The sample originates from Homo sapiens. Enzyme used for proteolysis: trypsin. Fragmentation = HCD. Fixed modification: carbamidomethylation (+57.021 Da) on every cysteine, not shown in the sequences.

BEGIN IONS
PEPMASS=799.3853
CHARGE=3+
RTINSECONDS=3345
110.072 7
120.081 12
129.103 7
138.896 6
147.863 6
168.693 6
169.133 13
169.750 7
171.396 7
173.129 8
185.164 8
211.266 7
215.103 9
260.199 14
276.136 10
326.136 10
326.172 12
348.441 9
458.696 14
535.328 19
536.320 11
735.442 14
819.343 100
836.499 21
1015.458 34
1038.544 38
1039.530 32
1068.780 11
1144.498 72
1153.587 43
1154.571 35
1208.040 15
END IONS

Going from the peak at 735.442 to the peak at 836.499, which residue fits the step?
The spacing comes out at 101.057. That corresponds to threonine (T), residue mass 101.048.

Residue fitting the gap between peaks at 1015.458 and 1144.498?
It works out to 129.040, which fits glutamate (E) (residue mass 129.043).

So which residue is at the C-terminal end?
Lysine, K.

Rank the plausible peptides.
(+42.01)-FNSSHGFPVEVDSDTSIFQLK
Estimated probability: 99%
Competing matches: n/a

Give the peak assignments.
m/z 110.072: imm. H
m/z 120.081: imm. F
m/z 129.103: y(1)-H2O
m/z 215.103: int VD
m/z 260.199: y(2)
m/z 276.136: a(2)
m/z 326.172: int PVE
m/z 458.696: b(8)^2
m/z 535.328: y(4)
m/z 735.442: y(6)
m/z 819.343: b(7)
m/z 836.499: y(7)
m/z 1015.458: b(9)
m/z 1038.544: y(9)
m/z 1144.498: b(10)
m/z 1153.587: y(10)